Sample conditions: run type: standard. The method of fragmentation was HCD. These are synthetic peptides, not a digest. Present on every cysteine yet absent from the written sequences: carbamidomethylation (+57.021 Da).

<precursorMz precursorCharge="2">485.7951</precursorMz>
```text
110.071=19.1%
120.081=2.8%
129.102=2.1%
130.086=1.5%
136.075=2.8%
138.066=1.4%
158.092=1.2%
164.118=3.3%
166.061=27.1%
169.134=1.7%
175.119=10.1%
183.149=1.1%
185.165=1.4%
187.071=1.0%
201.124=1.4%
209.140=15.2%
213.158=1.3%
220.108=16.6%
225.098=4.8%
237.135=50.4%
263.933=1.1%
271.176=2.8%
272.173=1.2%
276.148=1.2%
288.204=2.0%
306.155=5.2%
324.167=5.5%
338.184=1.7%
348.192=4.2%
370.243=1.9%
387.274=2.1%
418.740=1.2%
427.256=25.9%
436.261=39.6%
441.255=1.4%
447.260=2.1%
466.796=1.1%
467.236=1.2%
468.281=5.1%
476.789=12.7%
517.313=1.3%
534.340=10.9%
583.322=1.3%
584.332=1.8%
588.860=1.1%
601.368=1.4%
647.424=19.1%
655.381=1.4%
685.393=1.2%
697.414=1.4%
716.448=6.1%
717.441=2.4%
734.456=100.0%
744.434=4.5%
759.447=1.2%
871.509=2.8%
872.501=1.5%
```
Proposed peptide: VHSIFVLR, 0.99
Formula: C46H75N13O10; Monoisotopic mass: 969.5760 Da; Precursor mass error: -0.3 ppm; Cleavages seen: 7 of 7; Order taken from the database: none
Assignments: 734.456 [y6], 237.135 [b2], 436.261 [y7^2], 427.256 [y7-18^2], 110.071 [immonium H], 647.424 [y5], 209.140 [a2], 476.789 [parent-18^2], 534.340 [y4], 175.119 [y1], 716.448 [y6-18], 324.167 [b3], 306.155 [b3-18], 225.098 [int(HS)], 348.192 [int(SIF)], 871.509 [y7], 271.176 [y2-17], 120.081 [immonium F], 387.274 [y3], 447.260 [int(SIFV)], 288.204 [y2], 370.243 [y3-17], 338.184 [int(HSI)], 185.165 [int(VL-28)], 201.124 [int(SI)], 517.313 [y4-17], 213.158 [int(VL)], 158.092 [y1-17]